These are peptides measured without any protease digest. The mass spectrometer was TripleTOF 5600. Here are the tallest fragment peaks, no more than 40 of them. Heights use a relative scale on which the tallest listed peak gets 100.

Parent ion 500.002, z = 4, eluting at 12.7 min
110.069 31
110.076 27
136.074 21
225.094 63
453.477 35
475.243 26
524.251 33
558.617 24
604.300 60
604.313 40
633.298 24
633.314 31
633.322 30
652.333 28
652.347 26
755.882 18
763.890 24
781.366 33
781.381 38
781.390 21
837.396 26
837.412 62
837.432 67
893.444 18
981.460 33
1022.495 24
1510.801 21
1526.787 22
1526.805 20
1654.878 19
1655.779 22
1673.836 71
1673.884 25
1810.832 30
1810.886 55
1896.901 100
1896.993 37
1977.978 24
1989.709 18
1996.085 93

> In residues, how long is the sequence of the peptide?
Peptide length = 16 residues.

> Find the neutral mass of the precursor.
1995.979 Da, calculated as (m/z − 1.00728) × 4.

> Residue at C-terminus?
Tyrosine, i.e. Y.

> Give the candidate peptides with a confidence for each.
VSHFFRELAEEKREGY (prob. 0.99)

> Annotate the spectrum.
y_4 524.251, y_5 652.347, y_6 781.381, y_8 981.460, y_12 1526.787, y_12²⁺ 763.890, y_13 1673.836, y_13²⁺ 837.412, y_13³⁺ 558.617, y_14 1810.886, y_14³⁺ 604.300, y_14⁴⁺ 453.477, y_15³⁺ 633.314, y_15⁴⁺ 475.243, y_13-H2O 1655.779, immonium H 110.069, immonium Y 136.074